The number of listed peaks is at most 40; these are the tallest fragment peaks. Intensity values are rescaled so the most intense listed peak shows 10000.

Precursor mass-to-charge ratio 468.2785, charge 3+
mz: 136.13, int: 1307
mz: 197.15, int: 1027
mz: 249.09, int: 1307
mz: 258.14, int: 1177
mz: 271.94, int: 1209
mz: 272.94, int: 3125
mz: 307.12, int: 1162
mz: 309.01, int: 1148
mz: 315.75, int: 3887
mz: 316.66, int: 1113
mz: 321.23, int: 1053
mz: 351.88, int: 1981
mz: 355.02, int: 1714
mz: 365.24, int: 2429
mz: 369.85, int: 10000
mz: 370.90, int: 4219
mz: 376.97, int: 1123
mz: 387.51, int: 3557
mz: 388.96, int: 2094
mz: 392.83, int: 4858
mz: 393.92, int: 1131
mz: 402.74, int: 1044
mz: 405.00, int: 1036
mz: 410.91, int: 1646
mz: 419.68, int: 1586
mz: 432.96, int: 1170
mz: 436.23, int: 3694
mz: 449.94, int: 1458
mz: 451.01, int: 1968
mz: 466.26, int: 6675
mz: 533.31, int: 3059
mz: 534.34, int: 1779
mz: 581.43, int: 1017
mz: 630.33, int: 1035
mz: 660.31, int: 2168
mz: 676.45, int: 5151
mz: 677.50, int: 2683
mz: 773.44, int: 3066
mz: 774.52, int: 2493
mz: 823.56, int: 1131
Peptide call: QLPPPPPPIPPPR - 99%
Molecular formula: C68H107N17O15 | Precursor mass error: +0.3 ppm | Bonds covered: 6 of 12 | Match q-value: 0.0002 | Measured neutral mass: 1401.814 Da | Residues the ladder does not order: Q1-L2, P8-I9, P10-R13
Peaks accounted for: 466.26 = y4, 676.45 = y6, 773.44 = y7, 387.51 = y7++, 581.43 = y11++, 436.23 = b4, 533.31 = b5, 630.33 = b6, 315.75 = b6++, 321.23 = b3-H2O, 677.50 = y6 isotope

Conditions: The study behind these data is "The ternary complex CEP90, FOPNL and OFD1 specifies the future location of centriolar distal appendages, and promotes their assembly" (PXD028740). Sample from Homo sapiens. Recorded for this sample: strain: HEK293 Flp-In T-REx; material: centrosome-nucleus complexes; extract: streptavidin pull-down (BioID). Protein cleavage by trypsin. Spectra were recorded on Orbitrap Fusion using CID fragmentation. MS2 resolution: low (0.5 m/z tolerance).